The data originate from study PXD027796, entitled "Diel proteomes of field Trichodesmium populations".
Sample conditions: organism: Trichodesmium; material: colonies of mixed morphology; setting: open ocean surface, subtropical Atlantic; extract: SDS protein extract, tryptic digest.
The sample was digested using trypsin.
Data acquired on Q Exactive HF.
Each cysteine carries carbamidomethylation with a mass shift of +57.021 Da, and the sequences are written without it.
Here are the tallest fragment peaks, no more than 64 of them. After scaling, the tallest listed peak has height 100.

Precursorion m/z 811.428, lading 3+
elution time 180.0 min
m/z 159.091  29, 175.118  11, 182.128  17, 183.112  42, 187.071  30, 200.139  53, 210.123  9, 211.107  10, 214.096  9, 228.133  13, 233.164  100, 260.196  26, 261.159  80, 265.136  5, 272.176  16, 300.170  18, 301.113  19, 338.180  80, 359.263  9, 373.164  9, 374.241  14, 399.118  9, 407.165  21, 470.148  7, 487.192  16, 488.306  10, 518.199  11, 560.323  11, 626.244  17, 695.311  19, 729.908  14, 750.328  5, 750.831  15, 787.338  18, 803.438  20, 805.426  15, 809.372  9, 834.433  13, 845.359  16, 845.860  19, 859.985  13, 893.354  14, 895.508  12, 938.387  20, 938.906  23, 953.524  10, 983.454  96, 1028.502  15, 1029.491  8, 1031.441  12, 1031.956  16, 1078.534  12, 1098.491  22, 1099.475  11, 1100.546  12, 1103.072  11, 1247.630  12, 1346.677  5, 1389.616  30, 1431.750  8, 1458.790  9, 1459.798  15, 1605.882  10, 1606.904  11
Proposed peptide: QVGENDAIFGTVTDRELVEVIK
Chance of being right: 90%
Other candidates: n/a
Modifications: none | Chemical formula: C106H174N28O37 | Explained intensity: 23% | Backbone bonds with an ion: 8 of 21 | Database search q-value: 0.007 | Precursor neutral mass: 2431.262 Da | Residues whose order the peaks leave open: Q1-V2, G3-D6, G10-V18, I21-K22
Annotation: a2 200.139 | b2-H2O 210.123 | b2-NH3 211.107 | b2 228.133 | y2 260.196 | internal GEN 301.113 | y3 359.263 | y4 488.306 | b6-NH3 626.244 | y13 2+ 729.908 | y14 2+ 803.438 | precursor-H2O 3+ 805.426 | b8-H2O 809.372 | y15 2+ 859.985 | y16 2+ 895.508 | b19-H2O 2+ 1028.502 | b20-NH3 2+ 1078.534 | y20 2+ 1103.072 | y14 1605.882